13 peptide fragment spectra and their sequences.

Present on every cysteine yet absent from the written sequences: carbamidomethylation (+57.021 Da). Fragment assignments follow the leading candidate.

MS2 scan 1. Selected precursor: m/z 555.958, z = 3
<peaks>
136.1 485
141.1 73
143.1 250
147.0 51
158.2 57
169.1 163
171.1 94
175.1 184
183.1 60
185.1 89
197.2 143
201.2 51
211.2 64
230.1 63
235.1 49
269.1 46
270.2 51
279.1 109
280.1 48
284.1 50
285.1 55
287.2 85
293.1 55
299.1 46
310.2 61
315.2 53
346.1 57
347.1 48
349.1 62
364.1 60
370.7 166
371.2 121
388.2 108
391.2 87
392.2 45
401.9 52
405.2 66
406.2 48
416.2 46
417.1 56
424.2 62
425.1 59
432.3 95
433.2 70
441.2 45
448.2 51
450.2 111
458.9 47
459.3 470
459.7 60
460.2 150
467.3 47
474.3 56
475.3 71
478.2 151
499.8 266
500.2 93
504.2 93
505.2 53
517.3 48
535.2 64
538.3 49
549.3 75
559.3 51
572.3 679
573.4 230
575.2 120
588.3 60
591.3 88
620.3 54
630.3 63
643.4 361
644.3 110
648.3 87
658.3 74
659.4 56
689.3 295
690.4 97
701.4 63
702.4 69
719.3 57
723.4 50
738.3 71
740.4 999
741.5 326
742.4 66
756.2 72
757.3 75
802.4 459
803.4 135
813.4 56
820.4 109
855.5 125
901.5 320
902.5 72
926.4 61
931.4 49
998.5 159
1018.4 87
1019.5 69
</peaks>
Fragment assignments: y7 (740.4), y5 (572.3), immonium Y (136.1), y4 (459.3), y6 (643.4), y7 M+1 (741.5), a2 (143.1), y5 M+1 (573.4), y1 (175.1), y7++ (370.7), b5 (478.2), y8 (855.5), a5 (450.2), y6 M+1 (644.3), y3 (388.2), b2 (171.1), y9 (1018.4), b7 (648.3), b4 (391.2), y9 M+1 (1019.5), b6 (535.2), b9 (926.4), y7-NH3 (723.4), b6-H2O (517.3), y4-H2O (441.2)
Peptide matches:
1. AVYGSGLYDPAIANVR (almost certain, 99%)
Theoretical neutral mass: 1664.8522 Da; Bonds covered: 12 of 15; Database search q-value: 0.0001; From protein: Photosystem I reaction center subunit XI (Tery_2485, Q111Y1)

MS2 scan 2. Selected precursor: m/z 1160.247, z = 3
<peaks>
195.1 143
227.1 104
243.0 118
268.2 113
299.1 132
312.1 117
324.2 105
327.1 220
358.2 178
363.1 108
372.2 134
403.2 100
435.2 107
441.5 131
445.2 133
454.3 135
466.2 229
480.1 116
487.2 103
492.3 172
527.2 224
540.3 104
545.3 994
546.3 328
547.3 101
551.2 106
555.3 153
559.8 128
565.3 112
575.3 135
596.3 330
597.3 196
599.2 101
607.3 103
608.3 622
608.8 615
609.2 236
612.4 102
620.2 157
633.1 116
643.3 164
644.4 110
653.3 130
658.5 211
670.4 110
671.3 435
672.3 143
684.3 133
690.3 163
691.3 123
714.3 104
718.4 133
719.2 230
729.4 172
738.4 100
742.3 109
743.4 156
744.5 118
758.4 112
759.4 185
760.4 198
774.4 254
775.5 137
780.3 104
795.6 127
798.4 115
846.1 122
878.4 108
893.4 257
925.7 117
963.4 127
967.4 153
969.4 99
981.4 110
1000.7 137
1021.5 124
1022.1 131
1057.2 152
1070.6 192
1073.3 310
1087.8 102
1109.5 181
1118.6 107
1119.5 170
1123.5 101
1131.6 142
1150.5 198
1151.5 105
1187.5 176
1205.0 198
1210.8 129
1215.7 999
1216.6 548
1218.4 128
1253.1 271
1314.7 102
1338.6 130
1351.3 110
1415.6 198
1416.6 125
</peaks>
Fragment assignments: y11 (1215.7), y5 (545.3), y11++ (608.3), y11 M+1 (1216.6), b6-H2O (596.3), y5 M+1 (546.3), y6 (658.5), b7-NH3 (760.4), b7-H2O (759.4), y21++ (1187.5), y7 (729.4), y9 (1021.5), b2 (243.0), y10 (1118.6), y20++ or b20-H2O++ (1123.5)
Peptide matches:
1. IENGTVYVNDQPLTENYIAEPPEYALPTSIK (highly likely, 90%)
Theoretical neutral mass: 3477.7191 Da; Bonds covered: 8 of 30; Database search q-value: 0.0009; From protein: Signal peptidase I (Tery_1310, Q116D9)

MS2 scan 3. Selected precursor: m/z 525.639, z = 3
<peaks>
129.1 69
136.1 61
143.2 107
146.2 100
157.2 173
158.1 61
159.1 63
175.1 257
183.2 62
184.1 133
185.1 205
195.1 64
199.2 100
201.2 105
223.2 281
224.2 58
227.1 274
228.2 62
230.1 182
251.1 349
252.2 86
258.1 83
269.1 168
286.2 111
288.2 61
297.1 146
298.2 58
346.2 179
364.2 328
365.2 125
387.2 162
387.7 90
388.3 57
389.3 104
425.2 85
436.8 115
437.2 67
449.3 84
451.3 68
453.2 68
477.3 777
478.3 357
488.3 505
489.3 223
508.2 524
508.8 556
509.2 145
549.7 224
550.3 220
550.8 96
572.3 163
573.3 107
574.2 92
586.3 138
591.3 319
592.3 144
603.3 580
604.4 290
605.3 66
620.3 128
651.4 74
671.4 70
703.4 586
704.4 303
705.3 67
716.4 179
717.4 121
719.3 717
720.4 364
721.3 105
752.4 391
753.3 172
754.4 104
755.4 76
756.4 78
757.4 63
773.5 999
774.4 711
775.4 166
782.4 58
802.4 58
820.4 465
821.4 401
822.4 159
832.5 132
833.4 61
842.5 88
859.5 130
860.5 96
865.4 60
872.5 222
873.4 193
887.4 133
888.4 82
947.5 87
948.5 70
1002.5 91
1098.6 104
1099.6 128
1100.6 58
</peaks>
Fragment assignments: y7 (773.5), b4 (477.3), y13++ (719.3), b6 (703.4), y5 (603.3), y4 (488.3), b2 (251.1), b3 (364.2), b6 M+1 (704.4), y5 M+1 (604.4), a2 (223.2), y1 (175.1), y10++ (549.7), y4 M+1 (489.3), y8 (872.5), y6 (716.4), b3-H2O (346.2), y7++ (387.2), y5-NH3 (586.3), b8 (859.5), y8++ (436.8), y2-NH3 (286.2), y10 (1098.6), a4 (449.3), y7-NH3 (756.4), b7 (802.4)
Peptide matches:
1. HLILPEVGLDGQKR (almost certain, 99%)
Theoretical neutral mass: 1573.8940 Da; Bonds covered: 10 of 13; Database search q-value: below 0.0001; From protein: UBA/THIF-type NAD/FAD binding fold (Tery_1108, Q116V2)

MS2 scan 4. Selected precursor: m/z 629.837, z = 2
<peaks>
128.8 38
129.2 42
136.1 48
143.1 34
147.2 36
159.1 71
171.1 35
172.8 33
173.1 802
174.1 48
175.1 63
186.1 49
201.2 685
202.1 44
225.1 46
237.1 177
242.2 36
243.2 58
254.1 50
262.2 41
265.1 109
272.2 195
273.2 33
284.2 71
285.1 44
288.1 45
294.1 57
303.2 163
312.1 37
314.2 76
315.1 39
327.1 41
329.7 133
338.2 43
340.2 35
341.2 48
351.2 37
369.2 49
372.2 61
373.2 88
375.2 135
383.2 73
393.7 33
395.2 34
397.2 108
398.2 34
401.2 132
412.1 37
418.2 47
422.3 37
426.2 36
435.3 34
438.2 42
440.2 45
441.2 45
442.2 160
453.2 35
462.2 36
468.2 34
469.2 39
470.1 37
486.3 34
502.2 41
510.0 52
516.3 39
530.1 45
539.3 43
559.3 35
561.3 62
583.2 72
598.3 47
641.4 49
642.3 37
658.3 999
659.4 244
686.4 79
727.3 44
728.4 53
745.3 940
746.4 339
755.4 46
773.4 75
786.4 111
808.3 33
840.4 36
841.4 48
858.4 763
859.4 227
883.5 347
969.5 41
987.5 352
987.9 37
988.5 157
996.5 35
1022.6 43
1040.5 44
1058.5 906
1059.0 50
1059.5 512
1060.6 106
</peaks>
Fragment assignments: y6 (658.3), y7 (745.3), y10 (1058.5), a2 (173.1), y8 (858.4), b2 (201.2), y9 (987.5), y7 M+1 (746.4), y6 M+1 (659.4), y8 M+1 (859.4), b3 (272.2), y3 (375.2), y6++ (329.7), b4 (401.2), a4 or y7++ (373.2), b4-H2O (383.2), b6-H2O (583.2), y1 (175.1), y5 (561.3), b3-H2O (254.1), y8-NH3 (841.4), b8 (755.4), y10-H2O (1040.5), y2 (262.2), y8-H2O (840.4)
Peptide matches:
1. TVAELSPGEISR (almost certain, 99%)
Theoretical neutral mass: 1257.6565 Da; Bonds covered: 10 of 11; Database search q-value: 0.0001; From protein: YbjN domain-containing protein (Tery_3832, Q10XZ9)

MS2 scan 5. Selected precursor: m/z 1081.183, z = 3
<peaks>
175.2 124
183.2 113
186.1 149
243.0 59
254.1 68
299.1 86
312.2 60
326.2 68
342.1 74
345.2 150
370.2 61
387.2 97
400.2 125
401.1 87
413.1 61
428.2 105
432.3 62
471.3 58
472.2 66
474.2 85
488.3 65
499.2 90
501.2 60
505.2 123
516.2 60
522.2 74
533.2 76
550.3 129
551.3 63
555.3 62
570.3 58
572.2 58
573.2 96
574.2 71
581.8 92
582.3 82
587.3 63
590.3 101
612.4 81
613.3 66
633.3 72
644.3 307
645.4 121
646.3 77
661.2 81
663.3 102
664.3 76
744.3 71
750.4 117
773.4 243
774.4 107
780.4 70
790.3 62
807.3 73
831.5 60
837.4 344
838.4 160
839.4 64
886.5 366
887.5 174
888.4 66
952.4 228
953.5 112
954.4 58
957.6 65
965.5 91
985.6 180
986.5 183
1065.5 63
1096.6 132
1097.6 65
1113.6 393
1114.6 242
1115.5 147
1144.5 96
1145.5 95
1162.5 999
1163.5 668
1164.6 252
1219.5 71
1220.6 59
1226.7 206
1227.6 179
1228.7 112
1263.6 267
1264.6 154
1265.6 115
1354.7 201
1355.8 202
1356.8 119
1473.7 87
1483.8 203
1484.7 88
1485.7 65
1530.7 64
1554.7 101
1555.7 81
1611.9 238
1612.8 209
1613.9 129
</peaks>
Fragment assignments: y12 (1162.5), y12 M+1 (1163.5), y9 (837.4), y13 (1263.6), y10 (952.4), y9 M+1 (838.4), y13 M+1 (1264.6), b2 (186.1), y1 (175.2), y8 (750.4), y10 M+1 (953.5), b4 (428.2), y7 (663.3), y12-H2O (1144.5), y12++ (581.8), y15 (1473.7), b3 (299.1), b6 (612.4), y11++ (533.2), b8-NH3 (780.4), y16 (1530.7), y11 (1065.5), y5-H2O (501.2)
Peptide matches:
1. GQIELAANGYGLDDFM[+15.9949]GPITPLDSSGSGSISR (highly likely, 90%)
Theoretical neutral mass: 3240.5245 Da; Bonds covered: 14 of 31; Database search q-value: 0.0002; From protein: Carbohydrate-selective porin OprB (Tery_4465, Q10WC2)

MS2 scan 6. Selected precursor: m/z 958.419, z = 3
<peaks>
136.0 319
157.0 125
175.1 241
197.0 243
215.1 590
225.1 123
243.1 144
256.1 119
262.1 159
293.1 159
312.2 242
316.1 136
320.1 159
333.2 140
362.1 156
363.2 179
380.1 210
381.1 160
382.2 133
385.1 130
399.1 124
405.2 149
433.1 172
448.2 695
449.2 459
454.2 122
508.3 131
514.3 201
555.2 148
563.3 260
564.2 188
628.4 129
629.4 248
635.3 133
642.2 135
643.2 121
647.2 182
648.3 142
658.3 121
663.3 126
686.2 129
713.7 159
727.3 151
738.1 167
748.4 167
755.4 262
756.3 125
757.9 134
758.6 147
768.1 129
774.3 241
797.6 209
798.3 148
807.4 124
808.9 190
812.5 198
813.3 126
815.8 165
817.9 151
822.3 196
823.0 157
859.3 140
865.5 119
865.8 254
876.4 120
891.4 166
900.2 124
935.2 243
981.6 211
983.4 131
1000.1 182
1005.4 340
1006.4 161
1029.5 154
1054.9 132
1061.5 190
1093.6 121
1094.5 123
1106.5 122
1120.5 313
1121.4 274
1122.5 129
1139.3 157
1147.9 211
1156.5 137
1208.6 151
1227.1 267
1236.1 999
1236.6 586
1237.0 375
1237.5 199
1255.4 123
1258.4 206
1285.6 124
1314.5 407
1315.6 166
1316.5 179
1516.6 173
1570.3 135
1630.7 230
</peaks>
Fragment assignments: y3 (448.2), a2 (215.1), y11 (1314.5), y8 (1005.4), immonium Y (136.0), y9 (1120.5), y9 M+1 (1121.4), y4 (563.3), y10++ (629.4), b16++ (935.2), b3-H2O (312.2), y1 (175.1), b14++ (808.9), y22++ (1316.5), y11 M+1 (1315.6), y7 (891.4), y14++ (815.8), y8 M+1 (1006.4), y2 (262.1), b2 (243.1), b19++ (1106.5)
Peptide matches:
1. ELSSYWSEYVNSNGHDNTQVDWSR (almost certain, 99%)
Theoretical neutral mass: 2872.2325 Da; Bonds covered: 12 of 23; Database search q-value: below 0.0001; From protein: Ribonuclease J (rnj, Q118P1)

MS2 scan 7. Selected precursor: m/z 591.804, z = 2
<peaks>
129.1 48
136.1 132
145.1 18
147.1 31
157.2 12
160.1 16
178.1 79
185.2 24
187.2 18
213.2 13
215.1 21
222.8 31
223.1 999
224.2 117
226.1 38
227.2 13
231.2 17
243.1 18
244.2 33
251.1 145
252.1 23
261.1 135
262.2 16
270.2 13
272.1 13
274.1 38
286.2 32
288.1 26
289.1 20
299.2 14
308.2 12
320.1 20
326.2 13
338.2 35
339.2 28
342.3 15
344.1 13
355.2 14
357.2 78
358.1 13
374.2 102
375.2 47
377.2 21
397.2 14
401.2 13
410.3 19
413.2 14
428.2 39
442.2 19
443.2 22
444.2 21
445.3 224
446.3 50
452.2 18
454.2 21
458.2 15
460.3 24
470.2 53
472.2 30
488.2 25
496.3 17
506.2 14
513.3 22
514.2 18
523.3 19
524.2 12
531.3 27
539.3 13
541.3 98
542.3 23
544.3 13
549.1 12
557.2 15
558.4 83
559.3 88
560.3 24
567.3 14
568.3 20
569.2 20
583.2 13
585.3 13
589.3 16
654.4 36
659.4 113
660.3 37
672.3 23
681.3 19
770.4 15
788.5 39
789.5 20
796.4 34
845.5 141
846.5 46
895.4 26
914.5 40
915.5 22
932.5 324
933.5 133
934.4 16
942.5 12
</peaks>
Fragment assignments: a2 (223.1), y9 (932.5), y4 (445.3), b2 (251.1), y8 (845.5), y2 (261.1), y9 M+1 (933.5), immonium Y (136.1), y6 (659.4), y3 (374.2), y5-NH3 (541.3), y5 (558.4), y3-NH3 (357.2), y4 M+1 (446.3), y1-H2O (129.1), y8 M+1 (846.5), y9-H2O (914.5), y4-NH3 (428.2), y7 (788.5), y6 M+1 (660.3), b3 (338.2), y2-NH3 (244.2), y1 (147.1), y5-NH3 M+1 (542.3), b4-H2O (377.2), y7 M+1 (789.5), y3-NH3 M+1 (358.1)
Peptide matches:
1. SYSGETIALNK (almost certain, 99%)
Theoretical neutral mass: 1181.5928 Da; Bonds covered: 9 of 10; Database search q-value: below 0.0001; From protein: Nitroreductase domain-containing protein (Tery_4337, Q10WP5)

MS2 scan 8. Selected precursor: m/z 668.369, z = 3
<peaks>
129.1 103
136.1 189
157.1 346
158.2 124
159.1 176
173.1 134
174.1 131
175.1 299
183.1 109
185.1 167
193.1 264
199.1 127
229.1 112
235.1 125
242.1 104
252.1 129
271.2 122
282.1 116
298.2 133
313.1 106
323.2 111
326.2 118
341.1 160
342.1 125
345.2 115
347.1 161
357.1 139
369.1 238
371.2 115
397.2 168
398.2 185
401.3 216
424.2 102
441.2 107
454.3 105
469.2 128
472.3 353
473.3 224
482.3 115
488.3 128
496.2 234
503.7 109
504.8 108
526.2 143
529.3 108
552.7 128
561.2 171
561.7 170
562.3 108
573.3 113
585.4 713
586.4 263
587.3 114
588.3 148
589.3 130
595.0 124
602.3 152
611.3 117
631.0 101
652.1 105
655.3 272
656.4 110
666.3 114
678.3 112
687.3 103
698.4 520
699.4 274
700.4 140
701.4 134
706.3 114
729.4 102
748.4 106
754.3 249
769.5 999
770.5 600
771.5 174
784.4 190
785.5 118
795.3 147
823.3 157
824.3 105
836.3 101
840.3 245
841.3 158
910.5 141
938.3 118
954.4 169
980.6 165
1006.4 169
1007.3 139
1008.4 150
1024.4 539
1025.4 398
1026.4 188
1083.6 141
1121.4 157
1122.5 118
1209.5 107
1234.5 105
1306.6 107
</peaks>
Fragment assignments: y7 (769.5), y5 (585.4), y7 M+1 (770.5), b9 (1024.4), y6 (698.4), b9 M+1 (1025.4), y4 (472.3), a2 or y1-H2O (157.1), y1 (175.1), y6 M+1 (699.4), y5 M+1 (586.4), y3 (401.3), b10++ (561.2), b9-H2O (1006.4), b4-H2O (397.2), b2 (185.1), b10 (1121.4), y16++ (910.5), y2-NH3 (271.2), b10 M+1 (1122.5), b6 (666.3), b5 (529.3), y4-H2O (454.3), b11 (1234.5)
Peptide matches:
1. AITENHQDDPIAILAILR (almost certain, 99%)
Theoretical neutral mass: 2002.0847 Da; Bonds covered: 11 of 17; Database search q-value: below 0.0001; From protein: Uncharacterized protein (Tery_3918, Q10XS4)

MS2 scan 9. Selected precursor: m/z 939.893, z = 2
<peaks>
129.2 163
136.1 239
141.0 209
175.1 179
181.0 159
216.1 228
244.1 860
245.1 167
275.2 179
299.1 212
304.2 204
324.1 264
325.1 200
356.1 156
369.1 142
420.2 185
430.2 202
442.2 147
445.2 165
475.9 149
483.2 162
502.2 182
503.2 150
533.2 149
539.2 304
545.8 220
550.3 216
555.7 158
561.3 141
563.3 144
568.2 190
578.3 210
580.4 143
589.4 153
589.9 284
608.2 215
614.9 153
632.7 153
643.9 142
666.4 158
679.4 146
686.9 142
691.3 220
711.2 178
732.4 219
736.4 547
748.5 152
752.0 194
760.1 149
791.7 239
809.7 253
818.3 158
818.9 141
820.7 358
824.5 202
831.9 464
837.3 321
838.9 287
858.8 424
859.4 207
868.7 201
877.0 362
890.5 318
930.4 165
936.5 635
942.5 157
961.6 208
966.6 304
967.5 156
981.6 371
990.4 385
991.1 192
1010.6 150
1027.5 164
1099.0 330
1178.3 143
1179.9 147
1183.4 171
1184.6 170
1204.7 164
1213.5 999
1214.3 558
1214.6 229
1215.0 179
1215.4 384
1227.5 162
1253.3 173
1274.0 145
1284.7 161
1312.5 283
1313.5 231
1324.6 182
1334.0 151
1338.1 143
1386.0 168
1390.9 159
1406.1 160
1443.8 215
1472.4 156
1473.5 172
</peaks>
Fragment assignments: y9 (1213.5), b2 (244.1), y9 M+1 (1214.3), y6 (837.3), y7 (966.6), a4 (539.2), y10 (1312.5), immonium Y (136.1), y10 M+1 (1313.5), a2 (216.1), y5-NH3 (691.3), y2 (304.2), y1 (175.1), b5 (666.4), y7 M+1 (967.5), y4 (561.3)
Peptide matches:
1. GWYCVSCEEFKEER (almost certain, 99%)
Theoretical neutral mass: 1877.7713 Da; Bonds covered: 8 of 13; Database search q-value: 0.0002; From protein: Methionine--tRNA ligase (metG, Q114L1)

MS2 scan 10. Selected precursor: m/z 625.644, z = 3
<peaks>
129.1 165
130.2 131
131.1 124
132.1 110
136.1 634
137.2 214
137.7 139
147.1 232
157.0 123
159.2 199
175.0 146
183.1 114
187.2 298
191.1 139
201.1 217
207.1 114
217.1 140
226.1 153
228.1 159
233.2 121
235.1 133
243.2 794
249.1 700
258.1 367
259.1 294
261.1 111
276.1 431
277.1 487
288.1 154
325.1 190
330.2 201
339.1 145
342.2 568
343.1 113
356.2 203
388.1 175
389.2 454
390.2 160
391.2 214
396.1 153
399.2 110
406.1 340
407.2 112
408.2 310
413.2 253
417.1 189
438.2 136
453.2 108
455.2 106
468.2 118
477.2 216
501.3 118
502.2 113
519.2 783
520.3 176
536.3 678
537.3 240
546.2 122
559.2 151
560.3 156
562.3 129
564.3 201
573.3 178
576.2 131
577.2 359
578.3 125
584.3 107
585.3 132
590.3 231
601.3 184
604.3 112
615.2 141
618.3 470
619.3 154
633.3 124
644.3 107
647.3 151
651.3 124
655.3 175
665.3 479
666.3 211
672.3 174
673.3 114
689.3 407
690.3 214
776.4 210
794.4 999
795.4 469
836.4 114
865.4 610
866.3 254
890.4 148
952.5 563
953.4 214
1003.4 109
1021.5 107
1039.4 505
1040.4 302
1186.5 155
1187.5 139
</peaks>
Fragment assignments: y6 (794.4), b4 (519.2), a2 (249.1), y4 (536.3), immonium Y (136.1), y7 (865.4), y8 (952.5), y9 (1039.4), b2 (277.1), y5 (665.3), b5 (618.3), y6 M+1 (795.4), y3 (389.2), y2 (276.1), b6 (689.3), y2-H2O (258.1), y9 M+1 (1040.4), y7 M+1 (866.3), y4 M+1 (537.3), y1 (147.1), a5 (590.3), y8++ (477.2), b6 M+1 (690.3), y8 M+1 (953.4), b3 (391.2), y5 M+1 (666.3), y6-H2O (776.4), b5-NH3 (601.3), b6-NH3 (672.3), y3 M+1 (390.2), y10 (1186.5), b5 M+1 (619.3), y5-H2O (647.3), y10 M+1 (1187.5), b4-H2O (501.3), b7 (836.4)
Peptide matches:
1. YINQVAFSSAEEFIEK (almost certain, 99%)
Theoretical neutral mass: 1873.9098 Da; Bonds covered: 14 of 15; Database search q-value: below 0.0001; From protein: ATP-binding region, ATPase-like (Tery_4127, Q10X89)

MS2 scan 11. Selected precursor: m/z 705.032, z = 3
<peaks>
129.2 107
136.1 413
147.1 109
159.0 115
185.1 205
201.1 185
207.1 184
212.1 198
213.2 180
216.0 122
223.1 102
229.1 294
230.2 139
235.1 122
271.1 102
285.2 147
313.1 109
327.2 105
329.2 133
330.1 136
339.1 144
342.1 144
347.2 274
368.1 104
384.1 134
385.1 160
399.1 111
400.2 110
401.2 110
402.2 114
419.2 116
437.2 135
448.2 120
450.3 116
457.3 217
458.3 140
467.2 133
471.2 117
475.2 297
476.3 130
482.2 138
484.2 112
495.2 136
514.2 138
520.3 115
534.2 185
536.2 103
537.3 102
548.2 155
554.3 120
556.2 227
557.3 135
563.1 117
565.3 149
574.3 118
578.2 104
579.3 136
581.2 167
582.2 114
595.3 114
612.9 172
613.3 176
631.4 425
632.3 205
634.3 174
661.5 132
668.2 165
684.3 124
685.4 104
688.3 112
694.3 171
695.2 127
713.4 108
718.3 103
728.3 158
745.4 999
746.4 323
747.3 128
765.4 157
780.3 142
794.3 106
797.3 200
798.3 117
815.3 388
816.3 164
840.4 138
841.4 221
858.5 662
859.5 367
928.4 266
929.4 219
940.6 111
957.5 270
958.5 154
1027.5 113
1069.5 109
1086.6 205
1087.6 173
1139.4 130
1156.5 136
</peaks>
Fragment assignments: y7 (745.4), y8 (858.5), y6 (631.4), immonium Y (136.1), b7 (815.3), y8 M+1 (859.5), y7 M+1 (746.4), y4 (475.2), y3 (347.2), y9 (957.5), b8 (928.4), y8-NH3 (841.4), y4-H2O (457.3), y6 M+1 (632.3), y10 (1086.6), b7-H2O (797.3), a2 (207.1), y6-H2O (613.3), b6-H2O (634.3), y10 M+1 (1087.6), b7 M+1 (816.3), y9 M+1 (958.5), b5 (565.3), b9++ (514.2), b10 (1156.5), b4 (437.2), y3-H2O (329.2), y4 M+1 (476.3), b2 (235.1), y5 (574.3), b9 (1027.5), y1 (147.1)
Peptide matches:
1. YADSQSYLVEVLNGVQTVK (almost certain, 99%)
Theoretical neutral mass: 2112.0739 Da; Bonds covered: 14 of 18; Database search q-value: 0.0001; From protein: Cyclic nucleotide-regulated ABC bacteriocin/lantibiotic exporters (Tery_1352, Q116A9)

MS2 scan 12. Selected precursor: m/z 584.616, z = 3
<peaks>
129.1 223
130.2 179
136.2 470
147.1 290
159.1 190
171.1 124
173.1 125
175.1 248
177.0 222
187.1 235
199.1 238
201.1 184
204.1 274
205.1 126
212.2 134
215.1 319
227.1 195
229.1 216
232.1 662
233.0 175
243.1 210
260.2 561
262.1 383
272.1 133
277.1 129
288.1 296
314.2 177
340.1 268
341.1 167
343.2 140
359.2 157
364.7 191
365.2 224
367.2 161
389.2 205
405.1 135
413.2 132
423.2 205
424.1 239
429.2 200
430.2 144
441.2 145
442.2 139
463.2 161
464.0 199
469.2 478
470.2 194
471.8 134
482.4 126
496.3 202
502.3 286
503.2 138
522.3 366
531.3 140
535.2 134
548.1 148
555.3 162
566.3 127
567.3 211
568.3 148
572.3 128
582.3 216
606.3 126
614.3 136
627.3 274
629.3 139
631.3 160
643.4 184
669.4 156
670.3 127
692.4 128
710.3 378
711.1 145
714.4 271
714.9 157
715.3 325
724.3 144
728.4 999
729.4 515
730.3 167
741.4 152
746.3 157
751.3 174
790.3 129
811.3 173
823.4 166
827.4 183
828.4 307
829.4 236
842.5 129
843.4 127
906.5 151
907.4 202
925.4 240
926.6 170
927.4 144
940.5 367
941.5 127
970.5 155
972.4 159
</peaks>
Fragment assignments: y6 (728.4), y2 (260.2), y6 M+1 (729.4), immonium Y (136.2), b7 (710.3), y9++ (522.3), b3 (288.1), y1 (147.1), y4 (502.3), y1-H2O (129.1), y3 (389.2), b2 (159.1), y5 (631.3), b7 M+1 (711.1), b8++ (405.1), y7 (842.5)
Peptide matches:
1. TGEYSGDVTNPEIEIK (almost certain, 99%)
Theoretical neutral mass: 1750.8261 Da; Bonds covered: 11 of 15; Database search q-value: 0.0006; From protein: ATP-binding region, ATPase-like (Tery_4127, Q10X89)

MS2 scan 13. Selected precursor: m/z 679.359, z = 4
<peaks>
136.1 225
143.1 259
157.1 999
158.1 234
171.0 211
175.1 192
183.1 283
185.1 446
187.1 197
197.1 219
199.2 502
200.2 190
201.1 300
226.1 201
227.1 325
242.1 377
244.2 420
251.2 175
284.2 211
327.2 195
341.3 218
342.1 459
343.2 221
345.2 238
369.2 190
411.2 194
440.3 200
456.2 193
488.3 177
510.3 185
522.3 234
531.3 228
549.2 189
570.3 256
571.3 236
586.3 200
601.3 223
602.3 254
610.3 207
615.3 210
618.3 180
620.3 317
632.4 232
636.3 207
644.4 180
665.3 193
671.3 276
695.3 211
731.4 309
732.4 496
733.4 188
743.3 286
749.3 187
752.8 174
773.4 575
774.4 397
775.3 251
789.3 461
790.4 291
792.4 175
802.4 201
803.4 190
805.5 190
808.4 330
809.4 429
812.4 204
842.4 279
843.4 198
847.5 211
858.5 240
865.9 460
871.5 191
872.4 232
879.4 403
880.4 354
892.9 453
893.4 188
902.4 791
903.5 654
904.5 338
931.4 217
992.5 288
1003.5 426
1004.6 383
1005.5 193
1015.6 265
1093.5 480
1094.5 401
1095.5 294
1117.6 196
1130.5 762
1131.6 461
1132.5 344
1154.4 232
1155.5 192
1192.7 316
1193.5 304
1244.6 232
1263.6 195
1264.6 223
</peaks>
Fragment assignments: a2 (157.1), y9 (1093.5), y15++ (789.3), b2 (185.1), y2 (244.2), y7 (879.4), y9 M+1 (1094.5), y6 (808.4), y10 (1192.7), y8 (992.5), y5 (671.3), y3 (345.2), y11++ or b13-H2O++ (632.4), immonium Y (136.1), b3 (284.2), y2-H2O (226.1), y7++ (440.3), y11 (1263.6)
Peptide matches:
1. ALVQSVHSLSDGSGLAVTIAHYYTPK (highly likely, 90%)
Theoretical neutral mass: 2713.4075 Da; Bonds covered: 12 of 25; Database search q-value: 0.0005; From protein: Carboxyl-terminal-processing protease (Tery_2406, Q112F0)

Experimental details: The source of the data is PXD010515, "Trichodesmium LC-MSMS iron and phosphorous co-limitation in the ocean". Taxonomy: Trichodesmium erythraeum IMS101. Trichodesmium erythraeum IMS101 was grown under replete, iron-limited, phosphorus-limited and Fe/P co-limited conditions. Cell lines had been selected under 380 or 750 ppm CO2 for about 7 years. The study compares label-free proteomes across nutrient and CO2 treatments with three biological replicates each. Experimental condition: strain: IMS101. Proteins were digested with trypsin. Instrument = Orbitrap Fusion. Fragment masses are of low resolution, good to about 0.5 m/z.